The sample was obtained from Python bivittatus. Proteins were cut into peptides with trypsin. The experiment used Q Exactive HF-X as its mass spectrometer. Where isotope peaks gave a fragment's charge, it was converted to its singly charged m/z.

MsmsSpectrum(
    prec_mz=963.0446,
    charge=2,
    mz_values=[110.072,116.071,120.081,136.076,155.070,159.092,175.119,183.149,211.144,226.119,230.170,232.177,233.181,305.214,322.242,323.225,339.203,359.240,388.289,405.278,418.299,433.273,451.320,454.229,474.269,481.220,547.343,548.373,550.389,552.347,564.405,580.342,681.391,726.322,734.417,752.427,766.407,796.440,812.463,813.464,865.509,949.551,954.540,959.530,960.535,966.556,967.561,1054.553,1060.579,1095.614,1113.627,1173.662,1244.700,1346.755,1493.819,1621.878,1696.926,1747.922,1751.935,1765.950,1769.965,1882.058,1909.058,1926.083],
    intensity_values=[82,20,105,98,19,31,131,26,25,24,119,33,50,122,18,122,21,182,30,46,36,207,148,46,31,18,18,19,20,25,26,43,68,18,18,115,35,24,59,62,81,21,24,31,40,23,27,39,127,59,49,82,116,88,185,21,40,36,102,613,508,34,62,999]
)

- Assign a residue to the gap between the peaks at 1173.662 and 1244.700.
  With a residue mass of 71.037, alanine (A) matches the gap of 71.038.

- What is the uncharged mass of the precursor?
  1924.075 Da, obtained as 2 × (m/z − 1.00728).

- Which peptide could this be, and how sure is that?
  (tmtpro)-QFTAITFPLQDLAR, secure

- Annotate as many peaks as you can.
  120.081: immonium F | 175.119: y1 | 305.214: cleaved tag | 339.203: internal PLQ | 359.240: y3 | 405.278: a1 | 433.273: b1 | 454.229: internal PLQD | 474.269: y4 | 552.347: a2 | 580.342: b2 | 681.391: b3 | 734.417: b4-H2O | 752.427: b4 | 812.463: y7 | 813.464: y7 isotope | 865.509: b5 | 954.540: precursor-NH3++ | 959.530: y8 | 966.556: b6 | 967.561: b6 isotope | 1060.579: y9 | 1095.614: b7-H2O | 1113.627: b7 | 1173.662: y10 | 1244.700: y11